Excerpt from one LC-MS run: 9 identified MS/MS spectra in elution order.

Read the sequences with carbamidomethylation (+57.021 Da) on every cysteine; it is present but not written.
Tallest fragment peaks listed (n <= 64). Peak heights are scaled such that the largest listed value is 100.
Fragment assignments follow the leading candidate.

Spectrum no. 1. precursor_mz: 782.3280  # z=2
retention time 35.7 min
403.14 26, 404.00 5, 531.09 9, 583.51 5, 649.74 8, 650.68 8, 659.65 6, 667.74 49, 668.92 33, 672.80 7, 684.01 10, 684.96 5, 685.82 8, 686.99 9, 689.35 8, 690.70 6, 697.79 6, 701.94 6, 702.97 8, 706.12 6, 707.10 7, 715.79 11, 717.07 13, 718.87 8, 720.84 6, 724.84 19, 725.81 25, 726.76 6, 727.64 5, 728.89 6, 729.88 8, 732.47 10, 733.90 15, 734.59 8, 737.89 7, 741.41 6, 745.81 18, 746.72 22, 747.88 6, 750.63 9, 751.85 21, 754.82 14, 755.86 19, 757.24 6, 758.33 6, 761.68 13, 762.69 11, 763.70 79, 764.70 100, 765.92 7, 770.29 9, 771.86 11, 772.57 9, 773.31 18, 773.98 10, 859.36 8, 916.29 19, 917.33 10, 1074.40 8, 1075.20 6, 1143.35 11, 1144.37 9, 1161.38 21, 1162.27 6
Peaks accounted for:
mz,ion
531.09,y4
859.36,y7 +PCA
916.29,y8 +G
1074.40,y10 +GT
746.72,y14++
403.14,y3 or b4
1143.35,b12-H2O or y11-H2O
1161.38,y11 or b12
773.31,p-H2O++
917.33,y8 iso1
Putative peptide: ASDESGTGPCAQPMR
Probability: 99%
Modifications: only the fixed ones | Bonds covered: 5 of 14 | Measured neutral mass: 1562.641 Da

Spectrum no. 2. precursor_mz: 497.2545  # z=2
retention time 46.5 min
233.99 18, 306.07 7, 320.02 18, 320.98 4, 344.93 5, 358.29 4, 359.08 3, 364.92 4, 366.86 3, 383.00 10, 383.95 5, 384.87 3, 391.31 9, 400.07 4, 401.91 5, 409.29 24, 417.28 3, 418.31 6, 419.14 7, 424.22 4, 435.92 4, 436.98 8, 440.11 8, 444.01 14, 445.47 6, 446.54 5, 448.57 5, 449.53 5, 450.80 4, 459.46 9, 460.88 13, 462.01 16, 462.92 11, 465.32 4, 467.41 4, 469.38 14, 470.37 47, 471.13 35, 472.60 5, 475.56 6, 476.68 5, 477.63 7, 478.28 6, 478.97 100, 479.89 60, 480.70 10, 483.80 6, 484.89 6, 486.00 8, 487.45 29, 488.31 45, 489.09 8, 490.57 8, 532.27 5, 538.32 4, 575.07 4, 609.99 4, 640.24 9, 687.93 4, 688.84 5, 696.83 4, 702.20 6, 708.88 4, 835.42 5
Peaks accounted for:
mz,ion
306.07,y2 +MR
419.14,y3 +I
532.27,y4 +L
835.42,y7 +SSE
409.29,y7-H2O++
462.01,b5 or y8++
488.31,p-H2O++
Putative peptide: ASSSELIMR
Probability: 85%
Modifications: none | Bonds covered: 4 of 8 | Measured neutral mass: 992.494 Da

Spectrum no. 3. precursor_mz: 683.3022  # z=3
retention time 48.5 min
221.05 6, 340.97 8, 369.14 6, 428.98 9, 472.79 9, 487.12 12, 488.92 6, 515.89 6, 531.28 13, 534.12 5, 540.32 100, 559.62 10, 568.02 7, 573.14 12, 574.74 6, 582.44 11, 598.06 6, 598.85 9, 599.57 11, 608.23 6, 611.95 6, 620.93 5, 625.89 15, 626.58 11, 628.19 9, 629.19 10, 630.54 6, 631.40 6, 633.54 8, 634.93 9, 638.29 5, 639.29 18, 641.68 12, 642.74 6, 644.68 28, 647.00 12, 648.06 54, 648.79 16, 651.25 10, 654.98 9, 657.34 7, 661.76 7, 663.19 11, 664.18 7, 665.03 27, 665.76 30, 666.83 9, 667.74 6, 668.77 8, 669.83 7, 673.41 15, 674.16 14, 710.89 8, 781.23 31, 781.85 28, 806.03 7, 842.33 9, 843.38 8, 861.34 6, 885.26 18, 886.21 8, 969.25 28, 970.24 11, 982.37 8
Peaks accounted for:
mz,ion
531.28,y4
628.19,y5 +P
885.26,y7 +PC
982.37,y8 +P
540.32,y9++ +P
668.77,y11++ +PC
781.23,y13++ +PK
861.34,y14++ +C
574.74,y14+++
487.12,b5
969.25,b9
582.44,b11++ +PP
710.89,b13++ +PC
886.21,y7 iso1
970.24,b9 iso1
Putative peptide: DGPGCPKPCPPPCPPCVR
Probability: 99%
Modifications: only the fixed ones | Bonds covered: 8 of 17 | Measured neutral mass: 2046.885 Da

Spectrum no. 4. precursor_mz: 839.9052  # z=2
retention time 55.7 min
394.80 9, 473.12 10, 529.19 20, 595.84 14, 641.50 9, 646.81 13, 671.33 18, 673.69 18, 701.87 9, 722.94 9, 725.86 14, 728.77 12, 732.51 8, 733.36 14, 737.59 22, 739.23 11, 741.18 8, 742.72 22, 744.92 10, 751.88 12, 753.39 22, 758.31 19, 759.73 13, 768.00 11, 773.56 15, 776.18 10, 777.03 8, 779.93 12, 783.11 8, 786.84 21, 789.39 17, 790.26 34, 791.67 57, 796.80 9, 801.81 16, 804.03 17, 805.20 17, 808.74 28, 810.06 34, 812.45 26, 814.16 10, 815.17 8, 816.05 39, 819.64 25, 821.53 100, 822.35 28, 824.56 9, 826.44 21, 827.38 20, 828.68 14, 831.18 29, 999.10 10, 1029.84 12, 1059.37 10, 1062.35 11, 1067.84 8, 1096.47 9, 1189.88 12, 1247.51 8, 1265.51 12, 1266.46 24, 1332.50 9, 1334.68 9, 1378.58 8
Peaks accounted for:
mz,ion
671.33,y7
1265.51,y12
1378.58,y13 +I
783.11,y15++ +DA
758.31,b7
741.18,b7-NH3
1062.35,b10-NH3
1332.50,b13-H2O
529.19,b5 or y5
831.18,p-H2O++
Putative peptide: NDAIDQTSYAATVGPR
Probability: 90%
Modifications: none | Bonds covered: 5 of 15 | Measured neutral mass: 1677.796 Da

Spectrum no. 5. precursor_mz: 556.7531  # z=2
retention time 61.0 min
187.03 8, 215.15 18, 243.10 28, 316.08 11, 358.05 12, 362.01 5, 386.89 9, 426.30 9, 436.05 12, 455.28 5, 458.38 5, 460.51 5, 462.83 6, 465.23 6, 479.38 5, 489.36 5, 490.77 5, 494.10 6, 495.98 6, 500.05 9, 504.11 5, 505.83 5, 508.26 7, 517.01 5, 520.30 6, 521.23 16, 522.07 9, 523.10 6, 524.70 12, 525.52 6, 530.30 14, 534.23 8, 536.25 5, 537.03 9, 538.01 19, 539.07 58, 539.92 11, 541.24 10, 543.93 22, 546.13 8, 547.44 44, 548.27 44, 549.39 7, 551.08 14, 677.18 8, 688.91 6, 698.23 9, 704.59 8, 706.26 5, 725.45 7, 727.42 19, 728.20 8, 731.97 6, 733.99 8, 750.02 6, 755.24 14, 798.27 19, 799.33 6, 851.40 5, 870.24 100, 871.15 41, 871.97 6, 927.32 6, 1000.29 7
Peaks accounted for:
mz,ion
436.05,y3 +FNR
551.08,y4 +D
698.23,y5 +F
755.24,y6 +G
870.24,y7 +D
500.05,y8++ +E
243.10,b2 +IE
358.05,b3 +D
677.18,b6 +GFD
215.15,a2
534.23,a5 or y4-NH3
547.44,p-H2O++
871.15,y7 iso1
Putative peptide: IEDGFDFNR
Probability: 99%
Modifications: none | Bonds covered: 6 of 8 | Measured neutral mass: 1111.492 Da

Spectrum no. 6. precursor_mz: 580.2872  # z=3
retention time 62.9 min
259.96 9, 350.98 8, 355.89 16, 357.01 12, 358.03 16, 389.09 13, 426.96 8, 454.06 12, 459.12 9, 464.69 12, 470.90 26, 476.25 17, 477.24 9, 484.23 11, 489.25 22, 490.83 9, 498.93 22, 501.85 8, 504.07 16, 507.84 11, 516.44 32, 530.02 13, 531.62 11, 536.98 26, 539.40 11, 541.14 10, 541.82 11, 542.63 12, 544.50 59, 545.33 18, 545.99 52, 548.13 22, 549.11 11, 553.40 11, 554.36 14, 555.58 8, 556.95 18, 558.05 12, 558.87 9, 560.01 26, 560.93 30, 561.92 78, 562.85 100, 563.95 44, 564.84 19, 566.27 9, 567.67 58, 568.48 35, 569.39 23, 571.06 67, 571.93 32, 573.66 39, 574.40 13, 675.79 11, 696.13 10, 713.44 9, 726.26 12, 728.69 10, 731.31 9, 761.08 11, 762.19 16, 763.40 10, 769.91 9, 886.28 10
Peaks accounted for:
mz,ion
389.09,y4
476.25,y5 +S
489.25,y9++
545.99,y10++ +L
713.44,y13++ +YAT
769.91,y14++ +I
548.13,b5
762.19,b7 +TL
675.79,b12++
459.12,b4-H2O or y5-NH3
574.40,p-H2O+++
Putative peptide: VTIYATLEDEQSGANK
Probability: 90%
Modifications: none | Bonds covered: 7 of 15 | Measured neutral mass: 1737.840 Da

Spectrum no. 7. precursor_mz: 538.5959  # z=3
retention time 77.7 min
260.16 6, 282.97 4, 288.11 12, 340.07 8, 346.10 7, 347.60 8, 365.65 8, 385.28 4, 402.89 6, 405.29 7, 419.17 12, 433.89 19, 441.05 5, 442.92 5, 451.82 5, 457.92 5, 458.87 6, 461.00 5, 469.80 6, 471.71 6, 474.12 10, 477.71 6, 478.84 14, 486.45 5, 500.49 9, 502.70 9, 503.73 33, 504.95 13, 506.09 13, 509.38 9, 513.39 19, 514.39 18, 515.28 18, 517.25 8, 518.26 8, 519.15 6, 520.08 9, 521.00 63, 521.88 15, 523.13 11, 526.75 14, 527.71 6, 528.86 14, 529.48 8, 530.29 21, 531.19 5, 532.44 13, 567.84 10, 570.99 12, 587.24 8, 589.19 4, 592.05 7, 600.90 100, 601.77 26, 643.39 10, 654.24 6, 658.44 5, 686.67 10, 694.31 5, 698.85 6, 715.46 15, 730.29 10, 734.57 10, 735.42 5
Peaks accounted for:
mz,ion
419.17,y3 +PFR
694.31,y5 +CD
433.89,y7++ +GD
686.67,y12++
Putative peptide: EILAHLAGDCDPFR
Probability: 90%
Modifications: only the fixed ones | Bonds covered: 4 of 13 | Measured neutral mass: 1612.766 Da

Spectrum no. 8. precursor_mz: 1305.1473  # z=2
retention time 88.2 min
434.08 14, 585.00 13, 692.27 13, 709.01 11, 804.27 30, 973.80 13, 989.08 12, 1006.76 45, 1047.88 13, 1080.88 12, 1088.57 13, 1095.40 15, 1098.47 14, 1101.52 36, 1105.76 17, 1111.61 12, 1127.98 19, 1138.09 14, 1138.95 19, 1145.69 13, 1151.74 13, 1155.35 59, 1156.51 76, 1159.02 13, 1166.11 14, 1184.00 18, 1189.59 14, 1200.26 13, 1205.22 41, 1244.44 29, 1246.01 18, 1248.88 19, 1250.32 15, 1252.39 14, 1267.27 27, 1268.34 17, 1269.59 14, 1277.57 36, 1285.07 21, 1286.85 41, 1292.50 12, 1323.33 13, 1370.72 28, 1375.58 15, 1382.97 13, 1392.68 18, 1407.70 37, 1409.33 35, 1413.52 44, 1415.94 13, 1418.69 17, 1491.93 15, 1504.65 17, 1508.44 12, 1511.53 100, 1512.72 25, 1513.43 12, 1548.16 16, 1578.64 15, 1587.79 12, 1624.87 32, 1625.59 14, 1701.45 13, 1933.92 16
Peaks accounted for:
mz,ion
434.08,y3 +VCR
1286.85,y11
1511.53,y13 +PQ
1624.87,y14 +I
1127.98,y19++
1933.92,b17
1006.76,y17-H2O++
692.27,b6-NH3
1392.68,b12-H2O
1098.47,y9 or b9
1512.72,y13 iso1
Putative peptide: QILPQEYIIPQSTSGYDEIVCR
Probability: 90%
Modifications: only the fixed ones | Bonds covered: 6 of 21 | Measured neutral mass: 2608.280 Da

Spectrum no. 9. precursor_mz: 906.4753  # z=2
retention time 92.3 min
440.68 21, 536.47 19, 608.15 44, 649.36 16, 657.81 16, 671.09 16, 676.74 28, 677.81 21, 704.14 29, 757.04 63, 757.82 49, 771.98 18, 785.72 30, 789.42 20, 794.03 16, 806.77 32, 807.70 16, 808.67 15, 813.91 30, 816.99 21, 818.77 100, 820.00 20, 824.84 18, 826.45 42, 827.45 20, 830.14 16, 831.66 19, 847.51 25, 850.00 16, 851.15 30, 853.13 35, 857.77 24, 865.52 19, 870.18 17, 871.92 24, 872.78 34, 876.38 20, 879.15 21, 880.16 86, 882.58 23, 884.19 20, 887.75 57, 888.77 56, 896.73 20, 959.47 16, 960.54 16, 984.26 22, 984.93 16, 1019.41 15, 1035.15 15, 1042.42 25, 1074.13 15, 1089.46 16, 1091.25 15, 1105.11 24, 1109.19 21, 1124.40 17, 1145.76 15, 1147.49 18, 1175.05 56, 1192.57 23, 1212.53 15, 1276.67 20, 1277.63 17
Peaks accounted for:
mz,ion
1019.41,y9
1147.49,y10 +Q
1276.67,y11 +E
536.47,b5
880.16,b8 +EQS
1277.63,y11 iso1
Putative peptide: SVVSYEQSDLPLFSLK
Probability: 90%
Modifications: none | Bonds covered: 4 of 15 | Measured neutral mass: 1810.936 Da

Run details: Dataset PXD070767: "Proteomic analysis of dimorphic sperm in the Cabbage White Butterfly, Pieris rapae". Derived from Pieris rapae rapae. The study characterizes the sperm proteome of the Cabbage White butterfly, comparing fertilizing eupyrene sperm with anucleate apyrene sperm. Sperm morphs were separated by panning from wild-caught adult males, pooled three males per biological replicate (six per morph), and analyzed label-free with technical replicates. Conditions of this sample: health: wild-caught adult male. Digestion of the proteins employed trypsin. The peptide ions were fragmented by CID; the mass spectrometer was Orbitrap Fusion Lumos. Fragment masses are of low resolution, good to about 0.5 m/z.